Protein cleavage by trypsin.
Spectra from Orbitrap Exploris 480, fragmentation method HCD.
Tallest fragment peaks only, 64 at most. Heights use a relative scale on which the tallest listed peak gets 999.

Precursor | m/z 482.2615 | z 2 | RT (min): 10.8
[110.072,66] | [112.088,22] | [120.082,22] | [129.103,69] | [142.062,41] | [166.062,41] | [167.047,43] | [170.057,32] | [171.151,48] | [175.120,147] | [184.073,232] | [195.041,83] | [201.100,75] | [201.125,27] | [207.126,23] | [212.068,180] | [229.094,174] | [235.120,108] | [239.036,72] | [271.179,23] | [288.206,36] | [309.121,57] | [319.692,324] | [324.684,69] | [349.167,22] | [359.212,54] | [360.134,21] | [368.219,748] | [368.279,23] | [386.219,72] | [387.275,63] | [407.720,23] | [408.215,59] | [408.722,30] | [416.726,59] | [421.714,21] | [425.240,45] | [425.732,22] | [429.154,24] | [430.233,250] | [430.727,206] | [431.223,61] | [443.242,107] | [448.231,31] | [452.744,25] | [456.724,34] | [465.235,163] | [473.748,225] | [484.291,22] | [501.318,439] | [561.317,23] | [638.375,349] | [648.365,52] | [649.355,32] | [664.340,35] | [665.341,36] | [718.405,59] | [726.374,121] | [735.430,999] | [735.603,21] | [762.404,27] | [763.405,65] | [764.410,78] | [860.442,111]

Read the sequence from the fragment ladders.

Charge 2+ and m/z 482.2615 put the neutral mass of the precursor at 962.508 Da.

y series read C-terminus first; origin at water plus a proton (19.018):
y1 175.120: +156.102 = R
y2 288.206: +113.086 = L/I
y3 387.275: +99.069 = V
y4 501.318: +114.043 = N
y5 638.375: +137.057 = H
y6 735.430: +97.055 = P
From: last y ion; to: whole peptide (MH+); difference: 228.09 = a gap consistent with M + P, or N + N

Together the steps give {228.09}PHNVLR, with each open stretch written as its mass. Each L may be isoleucine.

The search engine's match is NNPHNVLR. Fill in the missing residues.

228.09 = NN (calculated 228.086)
Whole peptide: calculated 962.505 Da, measured 962.508.

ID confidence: very strong, 99%
Peak identities: 110.072 is imm(H), 112.088 is imm(R-NH3), 175.120 is y1, 201.100 is a2, 207.126 is internal PH-CO, 212.068 is b2-NH3, 229.094 is b2, 235.120 is internal PH, 271.179 is y2-NH3, 288.206 is y2, 309.121 is b3-NH3, 319.692 is y5++, 349.167 is internal NPH, 368.219 is y6++, 387.275 is y3, 416.726 is y7-NH3++, 425.240 is y7++, 448.231 is internal PHNV, 473.748 is parent-NH3++, 484.291 is y4-NH3, 501.318 is y4, 561.317 is internal PHNVL, 638.375 is y5, 718.405 is y6-NH3, 735.430 is y6